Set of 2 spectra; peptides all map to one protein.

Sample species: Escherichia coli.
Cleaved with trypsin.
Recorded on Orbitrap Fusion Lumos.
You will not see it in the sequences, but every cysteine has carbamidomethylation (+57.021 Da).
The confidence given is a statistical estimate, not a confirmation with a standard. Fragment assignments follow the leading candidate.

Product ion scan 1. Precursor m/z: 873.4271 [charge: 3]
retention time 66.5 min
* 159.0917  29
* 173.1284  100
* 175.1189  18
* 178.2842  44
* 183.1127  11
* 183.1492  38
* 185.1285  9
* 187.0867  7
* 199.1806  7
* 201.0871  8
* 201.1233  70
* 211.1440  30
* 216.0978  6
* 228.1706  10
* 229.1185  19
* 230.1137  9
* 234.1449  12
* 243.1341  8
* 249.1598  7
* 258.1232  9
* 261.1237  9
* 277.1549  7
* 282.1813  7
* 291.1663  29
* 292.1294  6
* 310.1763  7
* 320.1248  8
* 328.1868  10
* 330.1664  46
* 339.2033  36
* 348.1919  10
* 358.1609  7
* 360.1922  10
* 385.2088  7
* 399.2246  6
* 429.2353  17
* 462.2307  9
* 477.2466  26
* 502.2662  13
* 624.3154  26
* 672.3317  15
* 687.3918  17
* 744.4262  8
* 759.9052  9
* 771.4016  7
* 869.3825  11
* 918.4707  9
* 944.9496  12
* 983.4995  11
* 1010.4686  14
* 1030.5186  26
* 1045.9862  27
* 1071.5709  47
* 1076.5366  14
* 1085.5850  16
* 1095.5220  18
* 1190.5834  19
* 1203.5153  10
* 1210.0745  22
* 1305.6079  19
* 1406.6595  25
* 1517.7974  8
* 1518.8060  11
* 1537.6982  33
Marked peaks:
  234.1449 y2
  291.1663 y3
  477.2466 y4
  624.3154 y5
  983.4995 y8
  944.9496 y16 2+
  1010.4686 y17 2+
  1045.9862 y18 2+
  1095.5220 y19 2+
  201.1233 b2
  330.1664 b3
  429.2353 b4
  183.1127 b2-H2O
  173.1284 a2
  310.1763 internal VEV-H2O
  328.1868 internal VEV
  360.1922 internal PYV
  399.2246 internal EVVA
  159.0917 imm. W
Shortlist: {"TVEVVAMAEEEGSRFPYVFWGSK": "near certain, 99%"}

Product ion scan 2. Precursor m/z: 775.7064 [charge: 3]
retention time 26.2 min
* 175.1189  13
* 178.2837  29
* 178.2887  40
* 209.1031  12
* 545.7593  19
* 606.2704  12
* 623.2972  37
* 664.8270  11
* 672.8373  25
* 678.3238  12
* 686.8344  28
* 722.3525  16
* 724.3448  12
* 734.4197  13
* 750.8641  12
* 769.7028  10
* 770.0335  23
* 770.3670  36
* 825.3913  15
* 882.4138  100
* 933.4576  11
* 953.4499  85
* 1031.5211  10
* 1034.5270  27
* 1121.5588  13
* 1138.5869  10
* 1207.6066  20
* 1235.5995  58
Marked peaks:
  175.1189 y1
  623.2972 y5
  724.3448 y6
  825.3913 y7
  882.4138 y8
  953.4499 y9
  545.7593 y10 2+
  734.4197 b6
  1034.5270 b9
  1121.5588 b10
  1235.5995 b11
  686.8344 b12 2+
  722.3525 b13 2+
  750.8641 b14 2+
  606.2704 y5-NH3
  678.3238 b12-NH3 2+
  1207.6066 a11
  769.7028 p-H2O 3+
  770.0335 p-NH3 3+
  209.1031 internal HA
  770.3670 p-NH3 3+ 13C
Shortlist: {"RYTVTLNGESNHAGTTPMGYR": "near certain, 99%"}

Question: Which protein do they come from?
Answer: Allantoate amidohydrolase (allC, P77425).

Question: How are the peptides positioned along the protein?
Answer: TVEVVAMAEEEGSRFPYVFWGSK (117-139), RYTVTLNGESNHAGTTPMGYR (215-235).

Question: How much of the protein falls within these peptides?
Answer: 44 of 411 residues (11%).